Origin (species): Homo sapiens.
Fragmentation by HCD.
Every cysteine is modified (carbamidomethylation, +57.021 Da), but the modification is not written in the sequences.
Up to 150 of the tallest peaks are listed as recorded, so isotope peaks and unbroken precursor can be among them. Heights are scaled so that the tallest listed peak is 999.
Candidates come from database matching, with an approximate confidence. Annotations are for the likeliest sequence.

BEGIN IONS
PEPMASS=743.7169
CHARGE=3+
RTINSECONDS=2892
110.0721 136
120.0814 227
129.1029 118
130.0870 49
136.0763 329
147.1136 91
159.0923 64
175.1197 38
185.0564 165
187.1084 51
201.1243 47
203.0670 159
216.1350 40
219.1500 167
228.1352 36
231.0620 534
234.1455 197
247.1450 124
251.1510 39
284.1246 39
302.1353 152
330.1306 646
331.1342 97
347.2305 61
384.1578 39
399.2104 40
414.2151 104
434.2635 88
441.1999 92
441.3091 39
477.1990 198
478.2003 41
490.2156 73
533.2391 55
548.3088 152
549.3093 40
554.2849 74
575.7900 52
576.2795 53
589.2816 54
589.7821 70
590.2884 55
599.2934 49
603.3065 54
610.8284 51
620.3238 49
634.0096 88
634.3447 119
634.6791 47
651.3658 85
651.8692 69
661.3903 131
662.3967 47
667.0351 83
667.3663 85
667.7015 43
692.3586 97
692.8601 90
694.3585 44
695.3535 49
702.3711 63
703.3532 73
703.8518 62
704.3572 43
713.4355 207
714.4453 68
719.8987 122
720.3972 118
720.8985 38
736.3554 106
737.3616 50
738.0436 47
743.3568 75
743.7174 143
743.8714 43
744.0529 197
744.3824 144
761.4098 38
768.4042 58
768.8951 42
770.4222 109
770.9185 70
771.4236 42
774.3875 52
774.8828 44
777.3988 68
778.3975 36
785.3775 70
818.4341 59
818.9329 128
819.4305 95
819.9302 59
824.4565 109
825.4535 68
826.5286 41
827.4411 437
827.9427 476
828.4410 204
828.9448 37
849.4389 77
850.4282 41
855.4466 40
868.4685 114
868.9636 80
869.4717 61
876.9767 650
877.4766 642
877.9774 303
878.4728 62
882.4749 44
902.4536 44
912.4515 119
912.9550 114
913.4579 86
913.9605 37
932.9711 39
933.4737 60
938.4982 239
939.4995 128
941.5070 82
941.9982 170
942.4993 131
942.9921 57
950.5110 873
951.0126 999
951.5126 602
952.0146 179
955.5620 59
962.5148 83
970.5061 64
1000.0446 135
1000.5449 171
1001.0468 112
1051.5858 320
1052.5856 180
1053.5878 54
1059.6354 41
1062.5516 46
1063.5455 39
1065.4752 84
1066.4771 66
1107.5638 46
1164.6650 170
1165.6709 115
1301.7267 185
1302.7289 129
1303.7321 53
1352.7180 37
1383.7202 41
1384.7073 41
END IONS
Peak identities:
y1	147.1136
y2	234.1455
y3	347.2305
y4	434.2635
y5	548.3088
y6	661.3903
y7	824.4565
y8	938.4982
y9	1051.5858
y10	1164.6650
y11	1301.7267
y11++	651.3658
y12++	719.8987
y13++	770.4222
y14++	827.4411
y15++	876.9767
y16++	950.5110
y16+++	634.0096
y17++	1000.0446
y17+++	667.0351
b2	231.0620
b3	330.1306
b4	477.1990
b9	1065.4752
b9++	533.2391
b10++	589.7821
b12++	703.3532
y1-H2O	129.1029
y1-NH3	130.0870
y2-H2O	216.1350
y13-H2O++	761.4098
y14-H2O++	818.4341
y14-NH3++	818.9329
y15-NH3++	868.4685
y16-H2O++	941.5070
y16-NH3++	941.9982
a2	203.0670
a3	302.1353
precursor-NH3+++	738.0436
precursor+++	743.7174
internal SL	201.1243
internal VF-CO	219.1500
internal LN	228.1352
internal VF	247.1450
internal HI	251.1510
internal NTHH	490.2156
Imm-H	110.0721
Imm-F	120.0814
Imm-Y	136.0763
b3 iso1	331.1342
b4 iso1	478.2003
y5 iso1	549.3093
b10++ iso1	590.2884
y16+++ iso1	634.3447
y16+++ iso2	634.6791
y11++ iso1	651.8692
y6 iso1	662.3967
y17+++ iso1	667.3663
y17+++ iso2	667.7015
b12++ iso1	703.8518
b12++ iso2	704.3572
y12++ iso1	720.3972
y12++ iso2	720.8985
precursor+++ iso1	744.0529
precursor+++ iso2	744.3824
y13++ iso1	770.9185
y13++ iso2	771.4236
y14-NH3++ iso1	819.4305
y14-NH3++ iso2	819.9302
y7 iso1	825.4535
y14++ iso1	827.9427
y14++ iso2	828.4410
y14++ iso3	828.9448
y15-NH3++ iso1	868.9636
y15-NH3++ iso2	869.4717
y15++ iso1	877.4766
y15++ iso2	877.9774
y15++ iso3	878.4728
y8 iso1	939.4995
y16-NH3++ iso1	942.4993
y16++ iso1	951.0126
y16++ iso2	951.5126
y16++ iso3	952.0146
y17++ iso1	1000.5449
y17++ iso2	1001.0468
y9 iso1	1052.5856
y9 iso2	1053.5878
b9 iso1	1066.4771
y10 iso1	1165.6709
y11 iso1	1302.7289
y11 iso2	1303.7321
Top candidate: DDVFVNTHHILNYLNSLSK (confidence 99%)
Modifications: none | Molecular formula: C100H153N27O31 | Calculated monoisotopic mass: 2228.1226 Da | Precursor mass error: +2.8 ppm | Intensity explained: 80% | Cleavages seen: 17 of 18 | From protein: N-acetyllactosaminide beta-1,3-N-acetylglucosaminyltransferase 2 (B3GNT2, Q9NY97) | Residues: 246-264 | Taxon: Homo sapiens | Neutral mass: 2228.129 Da | Order not fixed by the main ion series: none